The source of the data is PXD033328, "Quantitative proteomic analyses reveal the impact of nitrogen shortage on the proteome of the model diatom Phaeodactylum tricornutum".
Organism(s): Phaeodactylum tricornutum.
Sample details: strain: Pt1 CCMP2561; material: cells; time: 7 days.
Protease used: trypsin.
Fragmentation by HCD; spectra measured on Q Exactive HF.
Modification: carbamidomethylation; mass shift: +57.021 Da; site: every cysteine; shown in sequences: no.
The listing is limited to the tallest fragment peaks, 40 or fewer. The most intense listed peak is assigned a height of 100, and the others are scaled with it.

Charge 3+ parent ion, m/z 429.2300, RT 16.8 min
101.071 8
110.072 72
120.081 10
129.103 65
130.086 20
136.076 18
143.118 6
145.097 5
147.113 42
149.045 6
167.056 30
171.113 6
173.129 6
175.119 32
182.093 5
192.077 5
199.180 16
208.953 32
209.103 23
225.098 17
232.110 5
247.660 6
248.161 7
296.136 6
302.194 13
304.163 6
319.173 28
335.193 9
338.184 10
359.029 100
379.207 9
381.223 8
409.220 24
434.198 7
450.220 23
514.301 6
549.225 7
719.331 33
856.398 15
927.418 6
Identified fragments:
y1 +K	147.11
y2 +T	248.16
y3 +S	335.19
y4 +D	450.22
b3 +LSH	338.18
b4 +A	409.22
y1-H2O	129.10
y1-NH3	130.09
a2	173.13
a4	381.22
internal-SHA	296.14
immonium H	110.07
Putative peptide: LSHAISNLDSTK (confidence 99%)
Molecular formula: C54H92N16O20
Error: +0.6 ppm
Explained intensity: 39%
Bonds covered: 6 of 11
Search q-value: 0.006
Taxon: Phaeodactylum tricornutum
Precursor neutral mass: 1284.668 Da
Stretches of unproven order: L1-H3, I5-L8